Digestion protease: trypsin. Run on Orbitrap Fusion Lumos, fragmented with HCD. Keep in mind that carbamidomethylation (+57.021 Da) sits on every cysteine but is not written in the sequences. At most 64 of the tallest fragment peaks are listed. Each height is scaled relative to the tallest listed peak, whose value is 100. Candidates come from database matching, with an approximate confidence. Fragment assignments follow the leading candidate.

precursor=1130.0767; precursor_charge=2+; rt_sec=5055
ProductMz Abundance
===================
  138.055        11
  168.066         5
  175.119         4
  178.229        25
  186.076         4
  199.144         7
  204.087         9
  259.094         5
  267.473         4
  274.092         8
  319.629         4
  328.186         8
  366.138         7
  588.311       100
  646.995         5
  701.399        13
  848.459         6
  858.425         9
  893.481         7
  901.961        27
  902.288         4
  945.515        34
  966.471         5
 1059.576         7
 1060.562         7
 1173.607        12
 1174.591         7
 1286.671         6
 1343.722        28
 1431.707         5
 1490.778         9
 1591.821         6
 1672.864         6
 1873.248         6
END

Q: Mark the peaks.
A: 175.119 (y1 +R) | 588.311 (y5) | 701.399 (y6 +L) | 848.459 (y7 +F) | 945.515 (y8 +P) | 1173.607 (y10 +NN) | 1286.671 (y11 +L) | 1343.722 (y12 +G) | 1490.778 (y13 +F) | 1591.821 (y14 +T) | 901.961 (y16++ +PN) | 966.471 (y17++ +E) | 199.144 (b2 +VV) | 328.186 (b3 +E) | 259.094 (int(EE))

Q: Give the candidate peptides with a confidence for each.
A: VVEEPNTFGLNNPFLPQTSR, 0.99

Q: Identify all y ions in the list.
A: y1, y5, y6, y7, y8, y10, y11, y12, y13, y14, y16 and y17.

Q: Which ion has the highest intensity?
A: m/z 588.311 is assigned as y5, that is, the last 5 residues (PQTSR), charge 1+.

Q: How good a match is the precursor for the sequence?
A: Theoretical m/z = 1130.0738, thus error = +2.5 ppm.

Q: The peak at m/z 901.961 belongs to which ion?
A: Peak m/z 901.961 -> y16++: the last 16 residues (PNTFGLNNPFLPQTSR), charge 2+.